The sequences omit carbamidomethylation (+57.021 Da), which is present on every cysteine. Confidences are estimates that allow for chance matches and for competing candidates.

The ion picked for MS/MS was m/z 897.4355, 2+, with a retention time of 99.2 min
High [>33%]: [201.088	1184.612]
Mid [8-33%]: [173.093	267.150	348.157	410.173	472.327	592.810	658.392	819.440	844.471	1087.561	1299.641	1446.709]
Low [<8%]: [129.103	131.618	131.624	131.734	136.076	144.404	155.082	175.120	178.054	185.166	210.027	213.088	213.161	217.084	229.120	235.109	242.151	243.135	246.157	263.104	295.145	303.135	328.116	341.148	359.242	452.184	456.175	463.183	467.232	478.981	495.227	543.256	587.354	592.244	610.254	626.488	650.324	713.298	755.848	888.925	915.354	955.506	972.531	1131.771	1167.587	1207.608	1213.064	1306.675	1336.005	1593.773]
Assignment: AEFFN[+0.9840]PDQWADLLAR (confident, 99%)
PTMs: deamidation on N5
Theoretical neutral mass: 1792.8420 Da
Backbone bonds with an ion: 13 of 14
Neutral mass: 1792.856 Da
Peaks accounted for: {"173.093": "a2", "175.120": "y1", "201.088": "b2", "213.088": "internal-N[+0.9840]P", "229.120": "internal-DL", "235.109": "internal-FN[+0.9840]-CO", "246.157": "y2", "263.104": "internal-FN[+0.9840]", "267.150": "internal-FF-CO", "295.145": "internal-FF", "328.116": "internal-N[+0.9840]PD", "341.148": "internal-PDQ", "348.157": "b3", "359.242": "y3", "410.173": "internal-FFN[+0.9840]", "456.175": "internal-N[+0.9840]PDQ", "467.232": "a4", "472.327": "y4", "495.227": "b4", "587.354": "y5", "592.244": "b5-H2O", "592.810": "y10++", "610.254": "b5", "650.324": "y11++", "658.392": "y6", "844.471": "y7", "888.925": "precursor-NH3++", "955.506": "y8-NH3", "972.531": "y8", "1087.561": "y9", "1167.587": "y10-NH3", "1184.612": "y10", "1299.641": "y11", "1446.709": "y12", "1593.773": "y13"}

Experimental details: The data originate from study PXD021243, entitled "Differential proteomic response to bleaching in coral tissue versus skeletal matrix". Experimental condition: organism: Montipora capitata; material: skeletal matrix; treatment: non-bleached. The sample was digested using trypsin. Acquisition details: instrument Q Exactive, fragmentation HCD.